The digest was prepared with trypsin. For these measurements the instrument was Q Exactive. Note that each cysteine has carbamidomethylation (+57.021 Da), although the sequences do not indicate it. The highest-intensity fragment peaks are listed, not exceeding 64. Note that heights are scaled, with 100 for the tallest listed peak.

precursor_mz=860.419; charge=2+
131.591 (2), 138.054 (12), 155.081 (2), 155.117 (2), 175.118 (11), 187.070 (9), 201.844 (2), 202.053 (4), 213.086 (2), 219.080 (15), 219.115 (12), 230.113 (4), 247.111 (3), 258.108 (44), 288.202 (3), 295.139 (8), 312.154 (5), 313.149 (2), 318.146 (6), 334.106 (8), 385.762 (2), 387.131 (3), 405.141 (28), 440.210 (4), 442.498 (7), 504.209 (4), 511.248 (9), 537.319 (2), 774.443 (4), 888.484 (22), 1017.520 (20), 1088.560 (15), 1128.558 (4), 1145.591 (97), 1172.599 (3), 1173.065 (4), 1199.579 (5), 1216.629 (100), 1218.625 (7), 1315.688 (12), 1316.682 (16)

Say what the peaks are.
y1 at 175.118, y2 at 288.202, y7 at 774.443, y8 at 888.484, y9 at 1017.520, y10 at 1088.560, y11 at 1145.591, y12 at 1216.629, y13 at 1315.688, b2 at 187.070, b3 at 258.108, b4 at 405.141, b5 at 504.209, y11-NH3 at 1128.558, b4-H2O at 387.131, b5-CH4SO at 440.210, b6-CH4SO at 511.248, a3 at 230.113, internal-AM[Oxidation] at 219.080, internal-M[Oxidation]V-CO at 219.115, internal-M[Oxidation]V at 247.111, internal-AM[Oxidation]V at 318.146, internal-DAM[Oxidation] at 334.106, y13 M+1 at 1316.682

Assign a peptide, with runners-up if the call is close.
ADAM[Oxidation]VAGAENTTANVLR
How sure: 0.99

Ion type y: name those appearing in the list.
y1, y2, y7, y8, y9, y10, y11, y12 and y13.

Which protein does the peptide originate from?
Phosphate acetyltransferase (HMPREF9195_00377, A0AA87NUD3, Treponema medium), residues 119 to 135.